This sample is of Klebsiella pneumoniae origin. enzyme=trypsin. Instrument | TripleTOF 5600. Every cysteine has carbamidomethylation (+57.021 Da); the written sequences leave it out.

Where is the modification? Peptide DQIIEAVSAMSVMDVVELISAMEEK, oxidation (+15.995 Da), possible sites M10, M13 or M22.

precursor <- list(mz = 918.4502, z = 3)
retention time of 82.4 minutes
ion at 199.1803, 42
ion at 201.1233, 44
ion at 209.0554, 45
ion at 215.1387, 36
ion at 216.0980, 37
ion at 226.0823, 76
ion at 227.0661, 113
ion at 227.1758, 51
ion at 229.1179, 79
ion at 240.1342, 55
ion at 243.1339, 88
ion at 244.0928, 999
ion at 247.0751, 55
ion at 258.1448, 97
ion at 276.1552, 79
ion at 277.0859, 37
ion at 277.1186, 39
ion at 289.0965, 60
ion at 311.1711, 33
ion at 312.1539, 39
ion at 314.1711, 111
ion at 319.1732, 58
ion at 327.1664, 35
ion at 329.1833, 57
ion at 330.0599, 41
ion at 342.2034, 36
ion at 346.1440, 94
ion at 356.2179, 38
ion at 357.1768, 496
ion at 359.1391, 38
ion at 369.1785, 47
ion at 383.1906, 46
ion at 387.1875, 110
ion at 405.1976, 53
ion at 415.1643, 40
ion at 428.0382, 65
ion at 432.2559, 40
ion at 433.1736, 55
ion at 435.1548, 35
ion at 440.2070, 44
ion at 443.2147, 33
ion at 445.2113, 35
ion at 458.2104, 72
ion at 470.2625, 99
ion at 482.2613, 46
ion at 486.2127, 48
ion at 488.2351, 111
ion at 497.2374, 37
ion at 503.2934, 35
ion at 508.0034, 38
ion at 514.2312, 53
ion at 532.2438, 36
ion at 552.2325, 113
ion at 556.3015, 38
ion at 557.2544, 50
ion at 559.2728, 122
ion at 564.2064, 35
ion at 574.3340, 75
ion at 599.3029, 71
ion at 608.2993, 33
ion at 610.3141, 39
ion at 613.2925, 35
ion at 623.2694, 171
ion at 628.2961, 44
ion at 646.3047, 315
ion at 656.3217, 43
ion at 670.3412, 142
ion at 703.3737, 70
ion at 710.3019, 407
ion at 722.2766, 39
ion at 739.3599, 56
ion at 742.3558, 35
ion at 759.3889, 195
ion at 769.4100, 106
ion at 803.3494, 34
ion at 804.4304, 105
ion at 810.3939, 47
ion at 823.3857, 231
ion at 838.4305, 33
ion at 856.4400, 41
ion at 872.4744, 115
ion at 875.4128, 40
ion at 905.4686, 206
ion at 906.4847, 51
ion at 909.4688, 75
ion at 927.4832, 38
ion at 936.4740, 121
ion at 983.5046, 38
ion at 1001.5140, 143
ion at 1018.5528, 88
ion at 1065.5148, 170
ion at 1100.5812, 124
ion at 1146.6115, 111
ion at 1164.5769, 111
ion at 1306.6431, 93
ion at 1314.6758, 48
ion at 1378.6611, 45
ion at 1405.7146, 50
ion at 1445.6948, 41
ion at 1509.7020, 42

The peptide is DQIIEAVSAMSVMDVVELISAM[Oxidation]EEK, with the modification on M22. On the basis of y5 at 623.2694, y6 at 710.3019 and y7 at 823.3857, the site that fits is M22, not M13. y5 at 623.2694, y6 at 710.3019 and y7 at 823.3857 will fit M22 but will not fit M10.

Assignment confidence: 99%
Fragment matches: 199.1803: internal II-CO, 201.1233: internal IS, 215.1387: internal IE-CO, 216.0980: a2, 226.0823: b2-H2O, 227.0661: b2-NH3, 227.1758: internal II, 229.1179: internal VE, 243.1339: internal IE, 244.0928: b2, 247.0751: internal MD, 258.1448: y2-H2O, 276.1552: y2, 277.0859: internal M[Oxidation]E, 314.1711: internal IEA, 329.1833: a3, 342.2034: internal VEL, 346.1440: internal VMD, 356.2179: internal IIE, 357.1768: b3, 387.1875: y3-H2O, 405.1976: y3, 433.1736: internal SVMD, 435.1548: internal SAM[Oxidation]E, 443.2147: internal DVVE, 445.2113: internal VMDV, 470.2625: b4, 488.2351: y4-CH4SO, 552.2325: y4, 559.2728: y5-CH4SO, 599.3029: b5, 623.2694: y5, 646.3047: y6-CH4SO, 670.3412: b6, 710.3019: y6, 759.3889: y7-CH4SO, 769.4100: b7, 823.3857: y7, 838.4305: b8-H2O, 856.4400: b8, 872.4744: y8-CH4SO, 909.4688: b9-H2O, 927.4832: b9, 936.4740: y8, 1001.5140: y9-CH4SO, 1065.5148: y9, 1100.5812: y10-CH4SO, 1164.5769: y10, 1314.6758: y12-CH4SO